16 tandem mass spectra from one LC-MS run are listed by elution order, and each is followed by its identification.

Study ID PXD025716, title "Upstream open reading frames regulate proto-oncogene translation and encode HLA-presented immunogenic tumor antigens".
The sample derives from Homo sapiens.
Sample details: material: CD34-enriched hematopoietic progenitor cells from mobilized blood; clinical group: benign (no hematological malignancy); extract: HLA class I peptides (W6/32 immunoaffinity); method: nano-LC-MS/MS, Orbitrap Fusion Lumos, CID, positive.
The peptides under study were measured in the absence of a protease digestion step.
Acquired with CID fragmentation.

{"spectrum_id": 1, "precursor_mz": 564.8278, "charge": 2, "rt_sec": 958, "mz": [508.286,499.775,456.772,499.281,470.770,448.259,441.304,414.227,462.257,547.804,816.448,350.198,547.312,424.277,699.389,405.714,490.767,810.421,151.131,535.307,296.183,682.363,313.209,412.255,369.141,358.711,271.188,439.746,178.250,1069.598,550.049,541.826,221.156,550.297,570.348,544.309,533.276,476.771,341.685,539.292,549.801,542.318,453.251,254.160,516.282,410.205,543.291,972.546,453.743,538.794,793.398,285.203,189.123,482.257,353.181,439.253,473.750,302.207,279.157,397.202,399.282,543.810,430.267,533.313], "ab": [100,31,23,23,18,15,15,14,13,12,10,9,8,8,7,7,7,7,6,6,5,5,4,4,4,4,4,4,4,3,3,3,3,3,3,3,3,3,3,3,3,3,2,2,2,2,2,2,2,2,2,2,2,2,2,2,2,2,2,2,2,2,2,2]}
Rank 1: RRKEEQIGL, 99%
Modified residues: none; Monoisotopic mass: 1127.6411 Da; Neutral mass: 1127.641 Da; Residues the ladder does not order: none
Matched peaks: {"b8^2+": 499.281, "b7^2+": 470.770, "b3": 441.304, "b6^2+": 414.227, "b7-NH3^2+": 462.257, "y7": 816.448, "b5^2+": 350.198, "b3-NH3": 424.277, "b5": 699.389, "b6-NH3^2+": 405.714, "b8-NH3^2+": 490.767, "b6-NH3": 810.421, "b2-NH3": 296.183, "b5-NH3": 682.363, "b2": 313.209, "y4-H2O": 412.255, "b4": 570.348, "b5-NH3^2+": 341.685, "internal RKEE": 543.291, "y8": 972.546, "y2": 189.123, "y3": 302.207, "y4": 430.267}

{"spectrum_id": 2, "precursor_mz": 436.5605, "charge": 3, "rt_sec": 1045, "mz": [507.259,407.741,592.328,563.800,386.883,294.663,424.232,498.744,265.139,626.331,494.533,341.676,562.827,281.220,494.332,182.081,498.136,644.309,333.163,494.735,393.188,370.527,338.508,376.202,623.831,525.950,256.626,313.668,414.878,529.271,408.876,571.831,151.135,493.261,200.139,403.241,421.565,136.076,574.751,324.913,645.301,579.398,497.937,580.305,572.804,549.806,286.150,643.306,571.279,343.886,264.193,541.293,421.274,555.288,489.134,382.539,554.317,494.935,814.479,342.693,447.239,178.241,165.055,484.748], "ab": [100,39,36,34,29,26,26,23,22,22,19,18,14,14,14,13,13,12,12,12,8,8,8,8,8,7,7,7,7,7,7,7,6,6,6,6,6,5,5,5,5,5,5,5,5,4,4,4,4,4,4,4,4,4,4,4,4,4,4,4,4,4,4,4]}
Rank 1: KRHEMPPHIY, 90%
Modified residues: none; Monoisotopic mass: 1306.6605 Da; Neutral mass: 1306.660 Da; Residues the ladder does not order: K1-M5, P7-H8
Matched peaks: {"b8^2+": 507.259, "b9^2+": 563.800, "b8-NH3^2+": 498.744, "y4^2+": 265.139, "y5": 626.331, "b5^2+": 341.676, "y1": 182.081, "b5-NH3^2+": 333.163, "y5^2+": 313.668, "y4": 529.271, "imm Y": 136.076, "b9-NH3^2+": 555.288}

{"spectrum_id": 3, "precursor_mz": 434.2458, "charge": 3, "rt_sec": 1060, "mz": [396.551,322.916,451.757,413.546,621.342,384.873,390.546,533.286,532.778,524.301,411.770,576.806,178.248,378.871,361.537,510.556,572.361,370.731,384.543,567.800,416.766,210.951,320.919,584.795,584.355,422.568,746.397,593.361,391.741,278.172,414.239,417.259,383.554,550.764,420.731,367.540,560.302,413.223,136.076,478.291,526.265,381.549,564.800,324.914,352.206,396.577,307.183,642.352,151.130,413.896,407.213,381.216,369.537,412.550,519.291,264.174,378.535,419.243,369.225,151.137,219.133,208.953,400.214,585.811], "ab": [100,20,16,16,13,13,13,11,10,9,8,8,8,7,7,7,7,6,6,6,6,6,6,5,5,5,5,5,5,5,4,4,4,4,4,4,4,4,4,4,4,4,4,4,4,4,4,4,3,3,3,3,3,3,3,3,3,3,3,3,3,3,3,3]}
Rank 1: RRLEARHYSL, 90%
Modified residues: none; Monoisotopic mass: 1299.7160 Da; Neutral mass: 1299.716 Da; Residues the ladder does not order: R1-E4, A5-R6, H7-Y8, S9-L10
Matched peaks: {"b7-NH3^2+": 451.757, "b8-NH3^2+": 533.286, "b9-NH3^2+": 576.806, "y6": 746.397, "b6^2+": 391.741, "b4^2+": 278.172, "imm Y": 136.076, "y2": 219.133}

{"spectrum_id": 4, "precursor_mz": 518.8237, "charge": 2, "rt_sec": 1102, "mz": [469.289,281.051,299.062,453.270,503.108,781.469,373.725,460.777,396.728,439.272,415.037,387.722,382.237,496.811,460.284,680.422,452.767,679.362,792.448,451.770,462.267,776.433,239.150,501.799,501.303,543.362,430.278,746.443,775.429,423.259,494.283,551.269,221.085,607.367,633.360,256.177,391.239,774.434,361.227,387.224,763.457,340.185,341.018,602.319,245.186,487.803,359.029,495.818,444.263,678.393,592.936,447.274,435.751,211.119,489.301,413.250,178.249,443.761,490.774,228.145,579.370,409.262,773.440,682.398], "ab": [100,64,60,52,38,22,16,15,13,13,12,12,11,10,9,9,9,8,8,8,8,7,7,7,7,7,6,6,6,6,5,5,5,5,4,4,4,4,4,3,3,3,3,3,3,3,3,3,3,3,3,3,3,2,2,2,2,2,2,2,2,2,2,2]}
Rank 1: VRTHIRVGV, 99%
Modified residues: none; Monoisotopic mass: 1035.6301 Da; Neutral mass: 1035.633 Da; Residues the ladder does not order: V7-G8
Matched peaks: {"y8^2+": 469.289, "y7": 781.469, "b6-NH3^2+": 373.725, "y8-NH3^2+": 460.777, "b6^2+": 382.237, "b8^2+": 460.284, "y6": 680.422, "b8-NH3^2+": 451.770, "b2-NH3": 239.150, "y5": 543.362, "y4": 430.278, "b6-NH3": 746.443, "b7-NH3^2+": 423.259, "b4": 494.283, "b5": 607.367, "b2": 256.177, "y7^2+": 391.239, "y4-NH3": 413.250, "a5": 579.370}

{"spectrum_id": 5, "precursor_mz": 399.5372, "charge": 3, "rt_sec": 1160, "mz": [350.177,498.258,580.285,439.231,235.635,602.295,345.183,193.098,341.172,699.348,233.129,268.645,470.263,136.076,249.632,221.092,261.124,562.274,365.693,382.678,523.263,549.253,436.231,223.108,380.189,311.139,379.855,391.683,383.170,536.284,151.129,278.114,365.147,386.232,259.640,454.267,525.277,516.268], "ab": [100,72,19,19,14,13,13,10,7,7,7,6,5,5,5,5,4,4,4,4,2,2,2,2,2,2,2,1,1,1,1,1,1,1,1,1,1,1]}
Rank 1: GRFHPYTRY, 90%
Modified residues: none; Monoisotopic mass: 1195.5887 Da; Neutral mass: 1195.590 Da; Residues the ladder does not order: G1-H4, T7-Y9
Matched peaks: {"y5^2+": 350.177, "b4": 498.258, "y3": 439.231, "y4": 602.295, "y5-H2O^2+": 341.172, "y5": 699.348, "internal PY-CO": 233.129, "a4": 470.263, "imm Y": 136.076, "b4^2+": 249.632, "internal PY": 261.124}

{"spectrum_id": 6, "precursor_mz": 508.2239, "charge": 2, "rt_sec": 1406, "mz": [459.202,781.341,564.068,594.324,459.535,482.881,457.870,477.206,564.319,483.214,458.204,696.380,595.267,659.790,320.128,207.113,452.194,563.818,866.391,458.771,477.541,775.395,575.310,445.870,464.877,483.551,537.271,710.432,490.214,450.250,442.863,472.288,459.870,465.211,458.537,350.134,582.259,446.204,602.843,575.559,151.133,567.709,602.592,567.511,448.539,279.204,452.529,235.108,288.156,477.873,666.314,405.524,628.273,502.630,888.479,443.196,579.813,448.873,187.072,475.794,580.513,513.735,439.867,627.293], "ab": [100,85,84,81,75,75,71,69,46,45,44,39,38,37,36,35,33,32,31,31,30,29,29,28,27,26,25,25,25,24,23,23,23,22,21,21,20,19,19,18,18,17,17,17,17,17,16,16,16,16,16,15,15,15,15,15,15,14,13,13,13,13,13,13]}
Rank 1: SFDEGKTTM, 90%
Modified residues: none; Monoisotopic mass: 1014.4328 Da; Neutral mass: 1014.433 Da; Residues the ladder does not order: S1-F2, G5-T8
Matched peaks: {"y7": 781.341, "a2": 207.113, "b8": 866.391, "y5": 537.271, "b3": 350.134, "b2": 235.108, "y6": 666.314}

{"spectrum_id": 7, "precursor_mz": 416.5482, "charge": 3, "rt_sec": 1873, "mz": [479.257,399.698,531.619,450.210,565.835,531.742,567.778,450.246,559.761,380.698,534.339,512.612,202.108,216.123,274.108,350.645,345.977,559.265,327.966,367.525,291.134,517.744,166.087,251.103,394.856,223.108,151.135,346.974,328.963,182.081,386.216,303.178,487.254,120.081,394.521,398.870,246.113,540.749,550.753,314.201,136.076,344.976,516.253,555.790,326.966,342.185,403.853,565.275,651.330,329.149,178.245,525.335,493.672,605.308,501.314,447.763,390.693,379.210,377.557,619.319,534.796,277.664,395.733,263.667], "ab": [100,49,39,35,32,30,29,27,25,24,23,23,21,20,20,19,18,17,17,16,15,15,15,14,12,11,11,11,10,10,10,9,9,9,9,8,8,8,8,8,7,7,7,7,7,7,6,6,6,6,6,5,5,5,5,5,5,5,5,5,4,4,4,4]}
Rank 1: HRLFEDQRF, 90%
Modified residues: none; Monoisotopic mass: 1246.6207 Da; Neutral mass: 1246.623 Da; Residues the ladder does not order: R2-F4, Q7-R8
Matched peaks: {"b6^2+": 399.698, "y3": 450.246, "y1": 166.087, "imm F": 120.081, "y8^2+": 555.790, "b5^2+": 342.185, "y4": 565.275, "b6-H2O^2+": 390.693, "b4^2+": 277.664}

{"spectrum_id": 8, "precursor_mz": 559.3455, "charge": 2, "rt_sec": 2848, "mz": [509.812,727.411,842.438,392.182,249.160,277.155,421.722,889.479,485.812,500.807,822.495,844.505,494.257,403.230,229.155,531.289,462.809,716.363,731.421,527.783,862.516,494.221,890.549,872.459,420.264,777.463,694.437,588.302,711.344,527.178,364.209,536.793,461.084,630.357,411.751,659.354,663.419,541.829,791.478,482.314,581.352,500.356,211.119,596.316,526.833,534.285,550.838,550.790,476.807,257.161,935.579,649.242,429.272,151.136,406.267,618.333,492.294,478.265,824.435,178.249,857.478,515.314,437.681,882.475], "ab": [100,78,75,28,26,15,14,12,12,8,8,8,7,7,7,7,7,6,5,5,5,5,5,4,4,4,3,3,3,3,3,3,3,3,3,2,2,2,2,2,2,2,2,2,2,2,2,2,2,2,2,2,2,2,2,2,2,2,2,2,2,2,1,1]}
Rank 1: ARLNYLLRV, 90%
Modified residues: none; Monoisotopic mass: 1116.6768 Da; Neutral mass: 1116.676 Da; Residues the ladder does not order: A1-R2
Matched peaks: {"b8^2+": 500.807, "b7": 844.505, "b6": 731.421, "y7": 890.549, "y6": 777.463, "y5": 663.419, "y4": 500.356, "b2-NH3": 211.119, "prec-NH3^2+": 550.838, "y2-NH3": 257.161, "b5": 618.333, "b8-NH3^2+": 492.294, "y8-NH3^2+": 515.314}

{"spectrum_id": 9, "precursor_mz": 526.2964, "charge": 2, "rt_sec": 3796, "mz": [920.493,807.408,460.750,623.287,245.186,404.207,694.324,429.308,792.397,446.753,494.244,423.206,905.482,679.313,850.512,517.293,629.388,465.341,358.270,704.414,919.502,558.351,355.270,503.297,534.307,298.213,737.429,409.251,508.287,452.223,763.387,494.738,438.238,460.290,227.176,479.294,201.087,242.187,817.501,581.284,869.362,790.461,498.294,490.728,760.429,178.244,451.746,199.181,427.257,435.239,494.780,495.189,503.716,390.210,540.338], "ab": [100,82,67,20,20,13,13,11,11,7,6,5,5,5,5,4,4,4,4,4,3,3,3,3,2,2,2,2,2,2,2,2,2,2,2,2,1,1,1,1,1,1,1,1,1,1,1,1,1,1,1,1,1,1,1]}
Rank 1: KYMAEALLL, 99%
Modified residues: none; Monoisotopic mass: 1050.5784 Da; Neutral mass: 1050.578 Da; Residues the ladder does not order: K1-Y2
Matched peaks: {"b8": 920.493, "b7": 807.408, "b8^2+": 460.750, "b5": 623.287, "y2": 245.186, "b7^2+": 404.207, "b6": 694.324, "y4": 429.308, "b4": 494.244, "b3": 423.206, "y8-H2O": 905.482, "prec-H2O^2+": 517.293, "y6": 629.388, "y3": 358.270, "y5": 558.351, "internal ALL": 298.213, "y2-H2O": 227.176, "internal AE": 201.087, "y7": 760.429, "b8-H2O^2+": 451.746, "internal EALL": 427.257, "internal YMAE": 495.189, "y5-H2O": 540.338}

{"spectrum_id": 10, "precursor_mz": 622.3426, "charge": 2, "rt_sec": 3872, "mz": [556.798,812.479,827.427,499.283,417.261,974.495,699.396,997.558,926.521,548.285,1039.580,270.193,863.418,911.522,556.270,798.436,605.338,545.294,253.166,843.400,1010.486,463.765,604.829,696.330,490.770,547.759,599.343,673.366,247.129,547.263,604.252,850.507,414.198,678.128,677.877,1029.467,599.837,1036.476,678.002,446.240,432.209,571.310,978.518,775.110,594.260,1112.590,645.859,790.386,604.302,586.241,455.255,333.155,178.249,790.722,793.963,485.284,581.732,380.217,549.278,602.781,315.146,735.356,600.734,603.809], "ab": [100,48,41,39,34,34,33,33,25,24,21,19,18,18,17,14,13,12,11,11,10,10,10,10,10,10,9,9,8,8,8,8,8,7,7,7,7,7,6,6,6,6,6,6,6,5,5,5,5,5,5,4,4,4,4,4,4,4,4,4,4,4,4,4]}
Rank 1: LRFPGQLNADL, 99%
Modified residues: none; Monoisotopic mass: 1242.6721 Da; Neutral mass: 1242.671 Da; Residues the ladder does not order: L1-R2, P4-Q6
Matched peaks: {"b10^2+": 556.798, "b7": 812.479, "y8": 827.427, "b9^2+": 499.283, "b3": 417.261, "y9": 974.495, "b6": 699.396, "b9": 997.558, "b8": 926.521, "b10-NH3^2+": 548.285, "b2": 270.193, "y5": 545.294, "b2-NH3": 253.166, "b8^2+": 463.765, "b9-NH3^2+": 490.770, "y2": 247.129, "y4-H2O": 414.198, "y4": 432.209, "b10": 1112.590, "b8-NH3^2+": 455.255}
Probably mixed in: TYQRWQFTL [z=2] - y3 380.217, b4 549.278, b5 735.356, b6 863.418, y7 978.518, b7 1010.486

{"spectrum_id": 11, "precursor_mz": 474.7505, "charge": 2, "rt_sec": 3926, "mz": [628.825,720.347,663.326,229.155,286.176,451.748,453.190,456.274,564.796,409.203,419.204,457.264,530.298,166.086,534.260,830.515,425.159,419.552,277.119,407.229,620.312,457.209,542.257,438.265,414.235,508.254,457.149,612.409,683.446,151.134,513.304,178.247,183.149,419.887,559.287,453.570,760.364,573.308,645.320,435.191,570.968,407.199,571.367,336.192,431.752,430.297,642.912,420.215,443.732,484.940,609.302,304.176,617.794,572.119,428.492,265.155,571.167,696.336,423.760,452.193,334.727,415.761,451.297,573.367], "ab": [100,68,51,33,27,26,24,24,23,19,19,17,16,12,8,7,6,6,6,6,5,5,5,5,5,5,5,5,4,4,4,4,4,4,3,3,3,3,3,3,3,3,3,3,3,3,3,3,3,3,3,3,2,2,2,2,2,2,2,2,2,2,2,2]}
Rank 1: RFDPFGPI, 99%
Modified residues: none; Monoisotopic mass: 947.4865 Da; Neutral mass: 947.486 Da; Residues the ladder does not order: R1-F2, P4-F5
Matched peaks: {"b6": 720.347, "b5": 663.326, "y2": 229.155, "y3": 286.176, "b7^2+": 409.203, "b3": 419.204, "y5": 530.298, "y6": 645.320, "b2": 304.176}

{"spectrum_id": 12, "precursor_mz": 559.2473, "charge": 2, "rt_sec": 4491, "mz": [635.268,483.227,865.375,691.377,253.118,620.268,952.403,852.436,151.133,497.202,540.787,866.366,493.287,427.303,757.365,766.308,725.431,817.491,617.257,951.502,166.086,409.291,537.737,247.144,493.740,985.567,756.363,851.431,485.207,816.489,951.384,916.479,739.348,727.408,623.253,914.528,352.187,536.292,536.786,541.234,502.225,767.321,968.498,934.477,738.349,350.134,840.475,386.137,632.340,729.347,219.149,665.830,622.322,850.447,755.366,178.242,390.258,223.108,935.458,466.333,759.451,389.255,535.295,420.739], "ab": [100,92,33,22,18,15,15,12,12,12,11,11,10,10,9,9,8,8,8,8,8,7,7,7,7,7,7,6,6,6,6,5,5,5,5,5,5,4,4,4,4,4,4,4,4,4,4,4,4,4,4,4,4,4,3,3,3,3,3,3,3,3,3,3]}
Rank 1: EEYGGVMVSF, 90%
Modified residues: none; Monoisotopic mass: 1116.4798 Da; Neutral mass: 1116.480 Da; Residues the ladder does not order: E1-V6
Matched peaks: {"b6": 635.268, "y4": 483.227, "b8": 865.375, "y2": 253.118, "b9": 952.403, "b7": 766.308, "b6-H2O": 617.257, "y1": 166.086, "y3": 352.187, "internal EYG": 350.134}

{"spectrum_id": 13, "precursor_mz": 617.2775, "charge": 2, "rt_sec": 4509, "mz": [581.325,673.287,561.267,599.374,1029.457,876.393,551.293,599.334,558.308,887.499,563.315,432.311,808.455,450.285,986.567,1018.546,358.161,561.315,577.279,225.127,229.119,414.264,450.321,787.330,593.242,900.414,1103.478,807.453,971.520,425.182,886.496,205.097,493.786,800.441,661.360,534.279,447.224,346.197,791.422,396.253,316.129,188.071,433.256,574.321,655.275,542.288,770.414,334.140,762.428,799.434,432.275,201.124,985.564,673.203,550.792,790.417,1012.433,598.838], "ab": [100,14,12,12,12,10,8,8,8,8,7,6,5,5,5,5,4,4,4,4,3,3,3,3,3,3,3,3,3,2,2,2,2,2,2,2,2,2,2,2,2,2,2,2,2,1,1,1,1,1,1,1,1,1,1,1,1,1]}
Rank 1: VEEPSMNLEW, 99%
Modified residues: none; Monoisotopic mass: 1232.5383 Da; Neutral mass: 1232.540 Da; Residues the ladder does not order: V1-E2, P4-M6
Matched peaks: {"b6": 673.287, "y4": 561.267, "b9": 1029.457, "y7": 876.393, "b3": 358.161, "b2": 229.119, "b7": 787.330, "b8": 900.414, "y1": 205.097, "y3": 447.224, "y2-H2O": 316.129, "b6-H2O": 655.275, "y2": 334.140, "a2": 201.124, "b9-NH3": 1012.433}
Probably mixed in: RLYPWGIVEV [z=2] - y3 346.197, b3 433.256, y7 799.434, b7 886.496, b8 985.564

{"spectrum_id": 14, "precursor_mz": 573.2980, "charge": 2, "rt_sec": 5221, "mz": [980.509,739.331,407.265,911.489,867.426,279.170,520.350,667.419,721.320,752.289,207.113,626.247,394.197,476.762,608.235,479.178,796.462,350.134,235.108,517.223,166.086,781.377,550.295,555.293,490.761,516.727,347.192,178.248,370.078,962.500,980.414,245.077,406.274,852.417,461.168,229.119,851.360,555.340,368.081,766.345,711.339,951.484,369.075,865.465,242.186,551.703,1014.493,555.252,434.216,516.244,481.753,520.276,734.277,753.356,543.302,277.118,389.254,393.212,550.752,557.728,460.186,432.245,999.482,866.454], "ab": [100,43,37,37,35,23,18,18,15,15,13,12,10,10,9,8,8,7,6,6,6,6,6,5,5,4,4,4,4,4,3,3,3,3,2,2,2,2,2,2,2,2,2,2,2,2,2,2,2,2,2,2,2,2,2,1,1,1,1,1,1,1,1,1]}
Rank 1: SFDEFIKIF, 99%
Modified residues: none; Monoisotopic mass: 1144.5805 Da; Neutral mass: 1144.581 Da; Residues the ladder does not order: S1-F2
Matched peaks: {"b8": 980.509, "b6": 739.331, "y3": 407.265, "y7": 911.489, "b7": 867.426, "y2": 279.170, "y4": 520.350, "y5": 667.419, "b6-H2O": 721.320, "a2": 207.113, "b5": 626.247, "b5-H2O": 608.235, "b4": 479.178, "y6": 796.462, "b3": 350.134, "b2": 235.108, "y1": 166.086, "b8^2+": 490.761, "b8-H2O": 962.500, "internal DE": 245.077, "b4-H2O": 461.168, "a6": 711.339, "internal IK": 242.186, "b7^2+": 434.216, "b8-H2O^2+": 481.753, "internal EF": 277.118, "y3-H2O": 389.254}

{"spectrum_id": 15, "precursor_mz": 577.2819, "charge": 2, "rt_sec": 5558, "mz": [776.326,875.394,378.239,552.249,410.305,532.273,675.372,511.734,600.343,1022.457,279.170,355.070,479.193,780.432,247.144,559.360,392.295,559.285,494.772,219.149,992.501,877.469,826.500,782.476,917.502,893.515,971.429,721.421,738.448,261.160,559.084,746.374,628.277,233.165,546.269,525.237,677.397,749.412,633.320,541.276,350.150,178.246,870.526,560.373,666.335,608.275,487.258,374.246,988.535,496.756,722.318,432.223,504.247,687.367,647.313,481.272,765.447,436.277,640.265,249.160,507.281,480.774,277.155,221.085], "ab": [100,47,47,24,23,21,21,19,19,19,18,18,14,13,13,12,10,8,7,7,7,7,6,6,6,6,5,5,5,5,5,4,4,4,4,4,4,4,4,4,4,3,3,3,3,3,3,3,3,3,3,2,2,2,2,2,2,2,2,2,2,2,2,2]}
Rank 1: YWEPAEVFL, 99%
Modified residues: none; Monoisotopic mass: 1152.5492 Da; Neutral mass: 1152.549 Da; Residues the ladder does not order: Y1-W2, P4-A5
Matched peaks: {"b6": 776.326, "b7": 875.394, "y3": 378.239, "y6": 675.372, "b8": 1022.457, "y2": 279.170, "b3": 479.193, "internal VF": 247.144, "internal VF-CO": 219.149, "b2": 350.150, "y4": 507.281}
Probably mixed in: FLDMTNWNL [z=2] - b2 261.160, y3 432.223, y4 546.269, b5 608.275, y5 647.313, b6 722.318

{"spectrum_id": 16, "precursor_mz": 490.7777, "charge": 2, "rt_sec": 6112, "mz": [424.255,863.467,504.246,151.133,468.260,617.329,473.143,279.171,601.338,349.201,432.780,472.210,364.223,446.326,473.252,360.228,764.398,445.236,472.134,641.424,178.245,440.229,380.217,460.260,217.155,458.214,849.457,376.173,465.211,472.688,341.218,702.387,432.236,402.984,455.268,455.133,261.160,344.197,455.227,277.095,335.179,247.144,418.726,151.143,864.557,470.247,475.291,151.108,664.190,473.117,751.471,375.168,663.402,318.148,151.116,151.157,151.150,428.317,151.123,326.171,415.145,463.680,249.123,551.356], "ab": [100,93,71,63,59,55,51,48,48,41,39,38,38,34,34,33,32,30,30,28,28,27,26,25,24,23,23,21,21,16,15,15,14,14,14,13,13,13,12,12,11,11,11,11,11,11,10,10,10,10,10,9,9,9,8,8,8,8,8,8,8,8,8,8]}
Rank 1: GM(ox)IGLLTFI, 85%
Modified residues: oxidation on M2; Monoisotopic mass: 979.5412 Da; Neutral mass: 979.541 Da; Residues the ladder does not order: G1-I3
Matched peaks: {"b5-CH4SO": 424.255, "y2": 279.171, "b6": 601.338, "y3": 380.217, "b8": 849.457, "b7": 702.387, "y2-H2O": 261.160, "b5-H2O": 470.247, "y4-H2O": 475.291, "b4": 375.168, "y6": 663.402, "b3": 318.148}